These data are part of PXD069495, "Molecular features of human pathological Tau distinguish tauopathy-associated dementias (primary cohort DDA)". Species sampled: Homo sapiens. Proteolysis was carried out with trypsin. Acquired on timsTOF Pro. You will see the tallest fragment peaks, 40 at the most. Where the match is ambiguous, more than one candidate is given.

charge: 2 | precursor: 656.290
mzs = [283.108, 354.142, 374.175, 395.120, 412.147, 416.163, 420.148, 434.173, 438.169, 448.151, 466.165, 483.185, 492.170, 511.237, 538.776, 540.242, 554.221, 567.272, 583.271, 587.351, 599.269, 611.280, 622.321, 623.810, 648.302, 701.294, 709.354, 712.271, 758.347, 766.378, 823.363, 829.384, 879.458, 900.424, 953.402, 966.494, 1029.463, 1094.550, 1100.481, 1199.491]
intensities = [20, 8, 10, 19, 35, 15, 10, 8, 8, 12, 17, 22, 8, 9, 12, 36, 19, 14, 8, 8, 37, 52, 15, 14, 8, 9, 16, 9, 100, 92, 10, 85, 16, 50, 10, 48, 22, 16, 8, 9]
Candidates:
* D[Dehydrated]GQEAAFASYDR	very likely
Monoisotopic mass: 1310.5527 Da; Explained intensity: 55%; Cleavages seen: 6 of 11; Source protein: Tenascin-R (TNR, Q92752); Protein positions: 1232-1243; Taxon: Homo sapiens; Precursor neutral mass: 1310.565 Da; Residues whose order the peaks leave open: D1-Q3, S9-R12
Interpreted peaks: 758.347 = y6+ | 829.384 = y7+ | 611.280 = y5+ | 900.424 = y8+ | 599.269 = y11-NH3++ | 540.242 = y4+ | 412.147 = b4+ | 1029.463 = y9+ | 483.185 = b5+ | 283.108 = b3+ | 395.120 = b4-NH3+ | 554.221 = b6+ | 701.294 = b7+